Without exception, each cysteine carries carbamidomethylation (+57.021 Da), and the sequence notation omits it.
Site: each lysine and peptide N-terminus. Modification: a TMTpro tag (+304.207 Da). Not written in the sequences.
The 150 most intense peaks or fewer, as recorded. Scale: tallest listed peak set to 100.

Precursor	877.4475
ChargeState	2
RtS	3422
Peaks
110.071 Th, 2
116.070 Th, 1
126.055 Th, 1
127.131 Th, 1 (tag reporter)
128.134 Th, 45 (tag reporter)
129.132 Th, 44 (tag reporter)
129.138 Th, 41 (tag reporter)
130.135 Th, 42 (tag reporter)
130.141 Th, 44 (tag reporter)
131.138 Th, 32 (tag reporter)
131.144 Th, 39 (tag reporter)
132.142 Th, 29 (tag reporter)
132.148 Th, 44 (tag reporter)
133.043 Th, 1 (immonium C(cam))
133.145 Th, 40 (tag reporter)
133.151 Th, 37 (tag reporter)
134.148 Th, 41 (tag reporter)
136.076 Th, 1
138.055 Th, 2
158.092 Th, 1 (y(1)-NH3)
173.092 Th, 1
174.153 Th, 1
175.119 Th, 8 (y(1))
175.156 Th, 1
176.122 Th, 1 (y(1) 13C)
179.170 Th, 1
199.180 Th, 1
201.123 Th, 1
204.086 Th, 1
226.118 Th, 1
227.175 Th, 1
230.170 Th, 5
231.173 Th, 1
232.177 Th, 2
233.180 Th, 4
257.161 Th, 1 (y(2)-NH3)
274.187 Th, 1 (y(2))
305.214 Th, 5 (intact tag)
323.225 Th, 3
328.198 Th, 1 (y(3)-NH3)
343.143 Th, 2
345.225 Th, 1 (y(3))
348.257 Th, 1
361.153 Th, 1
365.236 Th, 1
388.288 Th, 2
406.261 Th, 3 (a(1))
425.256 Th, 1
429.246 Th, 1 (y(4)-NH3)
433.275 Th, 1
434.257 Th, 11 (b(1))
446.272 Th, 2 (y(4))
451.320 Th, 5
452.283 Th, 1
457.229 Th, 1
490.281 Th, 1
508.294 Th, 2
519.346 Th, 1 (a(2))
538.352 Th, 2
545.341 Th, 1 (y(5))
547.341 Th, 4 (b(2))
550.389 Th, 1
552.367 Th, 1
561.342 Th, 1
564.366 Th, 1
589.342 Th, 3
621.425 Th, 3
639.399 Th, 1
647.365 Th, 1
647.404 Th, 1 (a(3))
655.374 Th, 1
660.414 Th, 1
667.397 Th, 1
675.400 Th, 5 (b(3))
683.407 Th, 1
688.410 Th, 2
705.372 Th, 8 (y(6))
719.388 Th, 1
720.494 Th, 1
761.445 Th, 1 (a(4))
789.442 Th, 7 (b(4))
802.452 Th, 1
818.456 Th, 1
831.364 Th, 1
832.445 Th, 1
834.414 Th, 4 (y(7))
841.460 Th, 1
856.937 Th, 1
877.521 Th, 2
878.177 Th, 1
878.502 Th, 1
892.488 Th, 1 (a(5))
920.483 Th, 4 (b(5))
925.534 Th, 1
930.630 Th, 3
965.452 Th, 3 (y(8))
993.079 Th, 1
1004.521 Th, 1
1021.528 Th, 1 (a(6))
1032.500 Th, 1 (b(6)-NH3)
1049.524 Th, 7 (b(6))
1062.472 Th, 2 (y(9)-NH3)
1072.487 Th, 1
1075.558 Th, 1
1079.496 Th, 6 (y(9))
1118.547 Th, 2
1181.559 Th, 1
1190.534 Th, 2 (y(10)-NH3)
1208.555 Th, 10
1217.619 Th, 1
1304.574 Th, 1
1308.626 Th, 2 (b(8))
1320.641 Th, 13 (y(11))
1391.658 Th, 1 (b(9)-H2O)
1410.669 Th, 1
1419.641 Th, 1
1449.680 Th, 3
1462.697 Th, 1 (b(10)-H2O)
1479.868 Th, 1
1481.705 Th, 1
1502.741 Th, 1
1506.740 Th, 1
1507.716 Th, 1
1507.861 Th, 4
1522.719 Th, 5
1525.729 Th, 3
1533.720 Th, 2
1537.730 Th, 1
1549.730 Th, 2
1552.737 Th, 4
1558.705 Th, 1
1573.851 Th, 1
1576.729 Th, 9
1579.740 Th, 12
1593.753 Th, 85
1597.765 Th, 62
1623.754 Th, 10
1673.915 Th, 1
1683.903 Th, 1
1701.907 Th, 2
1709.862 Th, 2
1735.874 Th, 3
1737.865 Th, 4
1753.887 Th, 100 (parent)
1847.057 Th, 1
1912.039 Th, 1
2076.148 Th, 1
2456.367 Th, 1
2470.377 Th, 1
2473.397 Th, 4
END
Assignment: ELQNMECVTAVR
Estimated confidence: confident
Modified residues: only the fixed ones | Chemical formula: C66[13C]7H125N19[15N]2O24S2 | Precursor mass error: -1.1 ppm | Cleavages seen: 11 of 11 | Observed mass: 1752.880 Da

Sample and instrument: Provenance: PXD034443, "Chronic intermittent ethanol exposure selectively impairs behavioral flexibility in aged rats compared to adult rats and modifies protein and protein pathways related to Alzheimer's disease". Species sampled: Rattus norvegicus. The sample: material: hippocampus; time: aged (70 weeks old at start); tmt mix: ethanol gavage and water gavage rats; fraction: 18. Digestion was done with trypsin. Mass spectrometer used: Q Exactive HF.